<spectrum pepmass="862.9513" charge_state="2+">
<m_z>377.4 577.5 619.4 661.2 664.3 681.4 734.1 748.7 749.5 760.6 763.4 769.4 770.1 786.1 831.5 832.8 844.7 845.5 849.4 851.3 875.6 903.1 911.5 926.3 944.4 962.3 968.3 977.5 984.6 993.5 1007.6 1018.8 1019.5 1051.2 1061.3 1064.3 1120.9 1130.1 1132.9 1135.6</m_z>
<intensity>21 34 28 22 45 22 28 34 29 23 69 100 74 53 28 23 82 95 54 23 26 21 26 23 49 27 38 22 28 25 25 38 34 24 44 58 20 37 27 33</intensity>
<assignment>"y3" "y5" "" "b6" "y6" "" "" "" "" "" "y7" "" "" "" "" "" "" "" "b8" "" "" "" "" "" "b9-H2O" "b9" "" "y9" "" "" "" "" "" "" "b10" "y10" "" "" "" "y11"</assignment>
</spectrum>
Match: EAEFLASTIVSSLTEK (99%)
Mass error: +0.0 ppm; Intensity explained: 32%; Precursor neutral mass: 1723.888 Da

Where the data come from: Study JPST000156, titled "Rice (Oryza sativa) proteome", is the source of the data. Organism: Oryza sativa. Conditions of this sample: material: undifferentiated cultured cells; extract: tryptic digest. The peptides come from proteins digested with trypsin. What were the spectra measured on? LTQ Orbitrap. Low-resolution MS/MS; allow 0.5 m/z on fragment masses.